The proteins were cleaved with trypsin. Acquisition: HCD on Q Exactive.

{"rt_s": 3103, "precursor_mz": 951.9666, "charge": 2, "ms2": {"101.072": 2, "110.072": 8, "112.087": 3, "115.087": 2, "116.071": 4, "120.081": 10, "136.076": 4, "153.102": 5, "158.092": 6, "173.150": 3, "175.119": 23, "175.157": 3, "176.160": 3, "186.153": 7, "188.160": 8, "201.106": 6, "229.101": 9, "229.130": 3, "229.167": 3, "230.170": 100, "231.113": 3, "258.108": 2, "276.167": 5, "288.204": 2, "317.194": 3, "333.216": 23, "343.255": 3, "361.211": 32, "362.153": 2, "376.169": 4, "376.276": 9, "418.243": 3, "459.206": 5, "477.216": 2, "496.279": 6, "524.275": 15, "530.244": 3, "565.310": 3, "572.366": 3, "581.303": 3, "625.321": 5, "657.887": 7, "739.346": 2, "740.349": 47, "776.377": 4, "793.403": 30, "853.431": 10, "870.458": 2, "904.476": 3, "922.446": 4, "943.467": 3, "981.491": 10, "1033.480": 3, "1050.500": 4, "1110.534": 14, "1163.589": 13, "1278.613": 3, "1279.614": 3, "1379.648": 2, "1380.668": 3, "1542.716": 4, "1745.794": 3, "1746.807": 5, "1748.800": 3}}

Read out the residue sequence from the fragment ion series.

The precursor at m/z 951.9666 with charge 2+ has a neutral mass of 1901.919 Da.

y series | from C-terminus | start H2O + H+ (19.018):
y1 175.119: +156.101 = R
y3 317.194: +142.075 = maybe A + A
y4 418.243: +101.049 = T
y5 565.310: +147.067 = F
y7 793.403: +228.093 = a gap that may be D + L/I, or E + V, or M + P, or N + N (this step gives no order)
y8 922.446: +129.043 = E
y9 1050.500: +128.054 = Q
y10 1163.589: +113.089 = L/I
y11 1278.613: +115.024 = D
y13 1542.716: +264.103 = a gap that may be T + Y (this step gives no order)
Subtract the last y ion from the whole peptide (MH+): 360.21 = M with the terminal +229.16

The b ladder begins at 1.007 (a proton) and is read from the N-terminus:
b1 361.211: +360.204 = M with the terminal +229.16
b2 524.275: +163.064 = Y
b3 625.321: +101.046 = T
b4 740.349: +115.028 = D
b5 853.431: +113.082 = L/I
b6 981.491: +128.060 = Q
b7 1110.534: +129.043 = E

Result: [TMT6plex]-MYTDLQE[228.093 Da]FT[142.075 Da]R, incomplete where a mass is shown. L = Leu or Ile.

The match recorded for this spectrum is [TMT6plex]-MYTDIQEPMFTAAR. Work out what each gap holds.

228.093 = PM (calculated 228.093)
142.075 = AA (calculated 142.074)
Its calculated mass is 1901.922 Da, and the precursor gives 1901.919.

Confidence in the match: 0.99
Fragment ions: 101.07 is immonium Q; 112.09 is immonium R-NH3; 120.08 is immonium F; 136.08 is immonium Y; 158.09 is y1-NH3; 175.12 is y1; 201.11 is internal PM-CO; 229.10 is internal PM; 229.13 is y2-NH3; 230.17 is intact tag; 258.11 is internal QE; 317.19 is y3; 333.22 is a1; 361.21 is b1; 376.17 is internal PMF; 418.24 is y4; 477.22 is internal PMFT; 496.28 is a2; 524.28 is b2; 565.31 is y5; 625.32 is b3; 740.35 is b4; 776.38 is y7-NH3; 793.40 is y7; 853.43 is b5; 922.45 is y8; 981.49 is b6; 1033.48 is y9-NH3; 1050.50 is y9; 1110.53 is b7; 1163.59 is y10; 1278.61 is y11; 1279.61 is y11 iso1; 1542.72 is y13